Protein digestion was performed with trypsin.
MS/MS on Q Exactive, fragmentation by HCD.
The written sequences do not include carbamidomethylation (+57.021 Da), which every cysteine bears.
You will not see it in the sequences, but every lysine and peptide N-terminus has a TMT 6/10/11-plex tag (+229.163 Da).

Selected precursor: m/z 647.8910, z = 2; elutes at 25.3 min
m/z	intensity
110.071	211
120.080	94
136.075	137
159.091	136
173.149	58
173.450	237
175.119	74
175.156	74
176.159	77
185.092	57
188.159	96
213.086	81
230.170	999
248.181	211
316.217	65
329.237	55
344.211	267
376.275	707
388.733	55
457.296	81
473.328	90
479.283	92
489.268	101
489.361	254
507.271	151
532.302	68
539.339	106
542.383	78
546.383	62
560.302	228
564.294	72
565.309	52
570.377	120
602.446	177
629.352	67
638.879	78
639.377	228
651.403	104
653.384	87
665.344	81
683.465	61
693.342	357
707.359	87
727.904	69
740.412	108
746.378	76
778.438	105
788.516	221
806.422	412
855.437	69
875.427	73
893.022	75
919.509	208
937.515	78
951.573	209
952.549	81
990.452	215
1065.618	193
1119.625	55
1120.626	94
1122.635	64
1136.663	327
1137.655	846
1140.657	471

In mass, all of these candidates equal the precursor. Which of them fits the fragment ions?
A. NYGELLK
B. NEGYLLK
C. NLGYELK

Answer A: NYGELLK. How many b and y ions does each candidate match? 11 for A, 8 for B and 7 for C.

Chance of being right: 99%
Interpreted peaks:
| m/z | ion |
|---|---|
| 376.275 | y1 |
| 489.361 | y2 |
| 602.446 | y3 |
| 788.516 | y5 |
| 951.573 | y6 |
| 344.211 | b1 |
| 507.271 | b2 |
| 564.294 | b3 |
| 693.342 | b4 |
| 806.422 | b5 |
| 919.509 | b6 |
| 489.268 | b2-H2O |
| 316.217 | a1 |
| 479.283 | a2 |
| 665.344 | a4 |
| 638.879 | p-H2O^2 |
| 639.377 | p-NH3^2 |
| 136.075 | Imm-Y |
| 230.170 | intact tag |